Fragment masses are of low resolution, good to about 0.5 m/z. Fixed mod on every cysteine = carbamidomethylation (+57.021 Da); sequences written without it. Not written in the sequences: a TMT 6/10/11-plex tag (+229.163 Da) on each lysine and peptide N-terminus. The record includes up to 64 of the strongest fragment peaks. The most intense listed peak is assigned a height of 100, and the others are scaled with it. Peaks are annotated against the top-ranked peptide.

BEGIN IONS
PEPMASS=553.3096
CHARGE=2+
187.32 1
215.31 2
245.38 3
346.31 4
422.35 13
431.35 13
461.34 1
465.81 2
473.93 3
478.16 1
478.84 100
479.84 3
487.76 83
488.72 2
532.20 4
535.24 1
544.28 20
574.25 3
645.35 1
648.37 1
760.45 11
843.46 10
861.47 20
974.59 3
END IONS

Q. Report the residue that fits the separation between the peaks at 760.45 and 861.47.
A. Observed 101.02, residue mass 101.05, matched to threonine (T).

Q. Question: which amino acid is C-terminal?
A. L/I, that is, leucine or isoleucine.

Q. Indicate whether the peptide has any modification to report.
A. None to report.

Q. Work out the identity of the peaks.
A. y2+ at 245.38, y3+ at 346.31, b2+ at 461.34, b3+ at 574.25, b5+ at 760.45, b6+ at 861.47, b7+ at 974.59, b6-H2O+ at 843.46, parent-H2O++ at 544.28

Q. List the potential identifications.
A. CALGETLL, 0.99

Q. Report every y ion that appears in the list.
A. y2 and y3.